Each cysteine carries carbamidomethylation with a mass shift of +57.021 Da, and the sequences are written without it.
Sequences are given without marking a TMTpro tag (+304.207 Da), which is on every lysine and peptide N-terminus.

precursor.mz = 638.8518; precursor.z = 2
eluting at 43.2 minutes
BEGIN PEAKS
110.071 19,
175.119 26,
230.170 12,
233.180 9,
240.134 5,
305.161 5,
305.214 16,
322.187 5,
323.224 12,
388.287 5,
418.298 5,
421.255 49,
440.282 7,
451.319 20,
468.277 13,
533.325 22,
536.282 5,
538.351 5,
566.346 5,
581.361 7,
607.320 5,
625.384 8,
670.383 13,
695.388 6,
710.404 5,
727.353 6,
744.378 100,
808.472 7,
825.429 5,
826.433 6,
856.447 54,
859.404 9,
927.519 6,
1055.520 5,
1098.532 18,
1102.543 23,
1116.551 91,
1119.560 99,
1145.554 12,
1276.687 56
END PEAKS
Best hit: LDHADVFR (prob. 0.99)
Modifications: only the fixed ones; Molecular formula: C51[13C]7H90N14[15N]2O16; Mass error: -0.5 ppm; Intensity explained: 43%; Bonds covered: 7 of 7; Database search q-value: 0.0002; From protein: SET binding factor 1 (Sbf1, M0RAP5); Residues: 139-146; Precursor neutral mass: 1275.689 Da; Order taken from the database: none
Labelled peaks: 110.071 = imm. H, 175.119 = y1, 305.161 = y2-17, 305.214 = intact tag, 322.187 = y2, 418.298 = b1, 421.255 = y3, 533.325 = b2, 536.282 = y4, 607.320 = y5, 670.383 = b3, 727.353 = y6-17, 744.378 = y6, 856.447 = b5, 859.404 = y7

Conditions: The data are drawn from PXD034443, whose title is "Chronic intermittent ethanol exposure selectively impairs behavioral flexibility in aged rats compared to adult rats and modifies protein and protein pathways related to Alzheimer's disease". Organism: Rattus norvegicus. Experimental condition: material: hippocampus; time: aged (70 weeks old at start); tmt mix: ethanol gavage and water gavage rats; fraction: 23. Proteins were digested with trypsin. Which instrument? Q Exactive HF.